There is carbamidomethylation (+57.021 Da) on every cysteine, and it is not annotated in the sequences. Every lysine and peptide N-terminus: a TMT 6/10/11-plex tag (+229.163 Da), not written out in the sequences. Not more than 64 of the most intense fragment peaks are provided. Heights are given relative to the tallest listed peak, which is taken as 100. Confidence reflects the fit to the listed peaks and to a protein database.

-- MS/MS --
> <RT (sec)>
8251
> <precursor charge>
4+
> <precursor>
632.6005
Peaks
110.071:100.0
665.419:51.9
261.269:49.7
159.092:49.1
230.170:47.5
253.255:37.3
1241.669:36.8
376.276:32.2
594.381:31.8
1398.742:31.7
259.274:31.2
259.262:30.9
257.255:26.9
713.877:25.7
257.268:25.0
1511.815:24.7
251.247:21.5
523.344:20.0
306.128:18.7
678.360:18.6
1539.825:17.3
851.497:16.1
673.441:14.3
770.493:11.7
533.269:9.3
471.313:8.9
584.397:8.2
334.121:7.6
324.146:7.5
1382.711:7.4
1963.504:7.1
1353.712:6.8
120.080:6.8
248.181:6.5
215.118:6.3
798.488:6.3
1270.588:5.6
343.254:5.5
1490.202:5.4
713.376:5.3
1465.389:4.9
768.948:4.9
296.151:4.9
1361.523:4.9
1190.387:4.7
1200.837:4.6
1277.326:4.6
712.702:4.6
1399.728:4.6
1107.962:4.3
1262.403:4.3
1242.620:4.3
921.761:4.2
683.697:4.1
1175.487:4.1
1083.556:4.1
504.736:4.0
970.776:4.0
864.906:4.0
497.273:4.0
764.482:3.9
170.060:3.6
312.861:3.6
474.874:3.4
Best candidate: LQIVDRDGDNALHWAAFK, probability 99%
Modified residues: only the fixed ones
Precursor mass error: -0.8 ppm
Share of listed intensity explained: 52%
Bonds covered: 13 of 17
From protein: Palmitoyltransferase (MGAL_10B002713, A0A8B6C6Y8)
Stretches of unproven order: V4-D5, R6-D9
Explained peaks: 110.071 = H immonium; 120.080 = F immonium; 159.092 = W immonium; 230.170 = tag ion; 296.151 = internal-HW-CO; 324.146 = internal-HW; 343.254 = b1; 376.276 = y1; 471.313 = b2; 523.344 = y2; 584.397 = b3; 594.381 = y3; 665.419 = y4; 678.360 = b10++; 713.877 = b11++; 770.493 = a5; 798.488 = b5; 851.497 = y5; 1241.669 = b9; 1539.825 = b12

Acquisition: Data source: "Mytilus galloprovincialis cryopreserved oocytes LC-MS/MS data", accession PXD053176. The sample material stems from Mytilus galloprovincialis. Sample details: material: oocytes; multiplexed conditions: seawater control, DMSO 1.5 M, ethylene glycol 1.5 M, each cryoprotectant with flash freezing or monitored slow freezing; fraction: 6. The digest was prepared with trypsin. MS/MS acquired on LTQ Orbitrap Elite.